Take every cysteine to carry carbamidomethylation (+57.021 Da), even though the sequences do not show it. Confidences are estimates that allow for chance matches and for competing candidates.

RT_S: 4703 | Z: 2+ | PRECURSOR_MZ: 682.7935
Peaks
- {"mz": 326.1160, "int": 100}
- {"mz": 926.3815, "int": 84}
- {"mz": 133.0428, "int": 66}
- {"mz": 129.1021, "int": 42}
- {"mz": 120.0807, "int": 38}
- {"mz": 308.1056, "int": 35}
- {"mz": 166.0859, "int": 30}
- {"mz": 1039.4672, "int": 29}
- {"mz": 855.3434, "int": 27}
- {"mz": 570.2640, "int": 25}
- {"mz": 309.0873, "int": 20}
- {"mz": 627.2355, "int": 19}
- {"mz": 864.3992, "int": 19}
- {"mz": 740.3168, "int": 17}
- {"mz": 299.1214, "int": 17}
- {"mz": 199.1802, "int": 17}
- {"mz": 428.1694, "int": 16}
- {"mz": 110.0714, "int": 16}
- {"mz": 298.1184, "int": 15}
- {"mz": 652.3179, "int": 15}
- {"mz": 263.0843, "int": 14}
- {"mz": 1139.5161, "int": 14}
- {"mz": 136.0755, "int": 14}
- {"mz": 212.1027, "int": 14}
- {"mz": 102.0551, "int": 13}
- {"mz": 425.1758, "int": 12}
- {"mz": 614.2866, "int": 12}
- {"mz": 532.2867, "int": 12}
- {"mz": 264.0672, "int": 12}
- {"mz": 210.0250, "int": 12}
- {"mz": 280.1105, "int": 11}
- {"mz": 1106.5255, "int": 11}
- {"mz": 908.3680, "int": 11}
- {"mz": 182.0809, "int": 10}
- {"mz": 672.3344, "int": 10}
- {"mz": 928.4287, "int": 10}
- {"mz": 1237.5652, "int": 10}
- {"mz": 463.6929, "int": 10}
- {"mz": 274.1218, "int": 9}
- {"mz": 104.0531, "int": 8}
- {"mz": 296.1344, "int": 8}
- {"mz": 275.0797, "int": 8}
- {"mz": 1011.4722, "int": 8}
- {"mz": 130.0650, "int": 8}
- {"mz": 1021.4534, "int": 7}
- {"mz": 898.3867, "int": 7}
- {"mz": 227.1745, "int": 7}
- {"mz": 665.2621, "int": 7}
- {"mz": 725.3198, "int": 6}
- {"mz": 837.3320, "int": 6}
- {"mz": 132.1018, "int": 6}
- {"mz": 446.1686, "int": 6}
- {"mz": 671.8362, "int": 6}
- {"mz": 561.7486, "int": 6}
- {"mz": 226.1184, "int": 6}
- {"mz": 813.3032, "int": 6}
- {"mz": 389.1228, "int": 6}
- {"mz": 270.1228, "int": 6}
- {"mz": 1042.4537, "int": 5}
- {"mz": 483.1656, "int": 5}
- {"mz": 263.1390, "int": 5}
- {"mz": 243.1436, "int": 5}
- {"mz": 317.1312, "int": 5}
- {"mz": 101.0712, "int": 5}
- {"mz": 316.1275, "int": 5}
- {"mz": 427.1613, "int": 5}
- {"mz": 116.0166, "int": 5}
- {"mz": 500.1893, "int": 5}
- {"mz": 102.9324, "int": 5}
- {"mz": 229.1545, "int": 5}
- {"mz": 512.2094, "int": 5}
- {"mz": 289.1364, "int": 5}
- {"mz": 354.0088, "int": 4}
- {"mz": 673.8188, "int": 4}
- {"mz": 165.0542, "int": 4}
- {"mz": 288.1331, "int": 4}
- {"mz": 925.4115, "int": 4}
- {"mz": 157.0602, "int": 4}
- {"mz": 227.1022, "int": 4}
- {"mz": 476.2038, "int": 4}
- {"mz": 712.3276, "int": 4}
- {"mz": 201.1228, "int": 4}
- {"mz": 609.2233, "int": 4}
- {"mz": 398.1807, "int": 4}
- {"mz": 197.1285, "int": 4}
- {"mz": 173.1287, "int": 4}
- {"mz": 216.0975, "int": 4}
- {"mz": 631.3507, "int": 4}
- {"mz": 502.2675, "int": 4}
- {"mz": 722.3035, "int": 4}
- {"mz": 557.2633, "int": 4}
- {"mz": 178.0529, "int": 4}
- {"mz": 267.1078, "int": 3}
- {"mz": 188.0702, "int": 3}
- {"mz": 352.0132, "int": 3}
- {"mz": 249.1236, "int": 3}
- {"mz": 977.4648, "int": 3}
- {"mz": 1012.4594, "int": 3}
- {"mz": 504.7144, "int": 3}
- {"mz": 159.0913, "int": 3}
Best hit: TGHESDIN[Deamidated]AICF 99%
Chemical formula: C57H85N15O22S; Share of listed intensity explained: 48%; Bond coverage: 9 of 11; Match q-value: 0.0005; Neutral mass: 1363.572 Da; Order taken from the database: T1-H3
Fragment matches: y1 166.0859, y2 326.1160, b3 296.1344, b4 425.1758, b5 512.2094, b6 627.2355, b7 740.3168, b8 855.3434, b9 926.3815, b9²⁺ 463.6929, b10 1039.4672, y2-H2O 308.1056, b6-H2O 609.2233, b7-H2O 722.3035, b8-H2O 837.3320, b9-H2O 908.3680, b10-H2O 1021.4534, a7 712.3276, a9 898.3867, a10 1011.4722, imm(E) 102.0551, imm(H) 110.0714, imm(F) 120.0807, imm(C(cam)) 133.0428

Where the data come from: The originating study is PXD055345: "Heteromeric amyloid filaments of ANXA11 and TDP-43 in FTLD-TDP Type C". The sample was obtained from Homo sapiens. Sarkosyl-insoluble filaments were extracted from cortex of individuals with FTLD-TDP Type C and analysed by chymotryptic peptide mass spectrometry. The aim was to identify the proteins that make up the filaments, including ANXA11 together with TDP-43. Runs are STAGE-tip peptide fractions from two individuals. The sample: material: prefrontal cortex, sarkosyl-insoluble filament extract; clinical group: FTLD-TDP type C; extract: sarkosyl-insoluble, chymotrypsin digest; fraction: 1. Peptides were produced with chymotrypsin as the protease. MS2 spectra: HCD, acquired on Q Exactive Plus.